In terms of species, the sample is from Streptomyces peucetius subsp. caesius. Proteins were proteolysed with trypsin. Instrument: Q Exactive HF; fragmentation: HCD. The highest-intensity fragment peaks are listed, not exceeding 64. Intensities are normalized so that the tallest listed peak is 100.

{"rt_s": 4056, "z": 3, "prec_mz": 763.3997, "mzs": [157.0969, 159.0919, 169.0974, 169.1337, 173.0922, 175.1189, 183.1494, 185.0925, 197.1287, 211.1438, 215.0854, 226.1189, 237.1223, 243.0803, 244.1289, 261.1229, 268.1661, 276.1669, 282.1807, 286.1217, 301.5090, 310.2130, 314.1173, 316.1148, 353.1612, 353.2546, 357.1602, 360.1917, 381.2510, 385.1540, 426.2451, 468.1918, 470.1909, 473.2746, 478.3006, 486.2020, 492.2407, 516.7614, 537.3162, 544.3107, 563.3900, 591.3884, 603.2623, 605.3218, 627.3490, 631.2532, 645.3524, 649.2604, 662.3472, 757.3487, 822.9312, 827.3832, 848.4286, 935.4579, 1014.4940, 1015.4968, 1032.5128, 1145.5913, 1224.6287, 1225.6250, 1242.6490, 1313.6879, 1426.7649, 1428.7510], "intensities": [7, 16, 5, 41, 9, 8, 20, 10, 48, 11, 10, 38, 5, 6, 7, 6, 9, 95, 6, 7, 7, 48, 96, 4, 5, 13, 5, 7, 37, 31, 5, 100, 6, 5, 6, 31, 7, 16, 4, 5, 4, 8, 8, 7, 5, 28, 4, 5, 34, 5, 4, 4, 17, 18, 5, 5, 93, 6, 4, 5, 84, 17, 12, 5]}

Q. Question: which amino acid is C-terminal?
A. Arginine (R)

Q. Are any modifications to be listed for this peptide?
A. Reportable modification: yes; carbamidomethylation on C1.

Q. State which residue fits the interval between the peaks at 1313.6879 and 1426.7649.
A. The residue matching the gap of 113.0770 is leucine or isoleucine (L/I), residue mass 113.0841.

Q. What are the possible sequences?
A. C[Carbamidomethyl]VAATYPVLAPLPSWGLTDTR
Confidence in the match: 99%

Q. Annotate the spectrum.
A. 159.0919 (imm. W), 175.1189 (y_1), 226.1189 (internal-AAT-H2O), 244.1289 (internal-AAT), 276.1669 (y_2), 282.1807 (internal-LAP), 310.2130 (internal-PVL), 360.1917 (internal-YPV), 381.2510 (internal-PVLA), 473.2746 (internal-YPVL), 478.3006 (internal-PVLAP), 492.2407 (y_4), 516.7614 (y_9^2), 591.3884 (internal-PVLAPL), 605.3218 (y_5), 662.3472 (y_6), 848.4286 (y_7), 935.4579 (y_8), 1014.4940 (y_9-H2O), 1015.4968 (y_9-NH3), 1032.5128 (y_9), 1145.5913 (y_10), 1224.6287 (y_11-H2O), 1225.6250 (y_11-NH3), 1242.6490 (y_11), 1313.6879 (y_12), 1426.7649 (y_13)

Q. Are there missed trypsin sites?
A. Zero.

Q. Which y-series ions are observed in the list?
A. y1, y2, y4, y5, y6, y7, y8, y9, y10, y11, y12 and y13.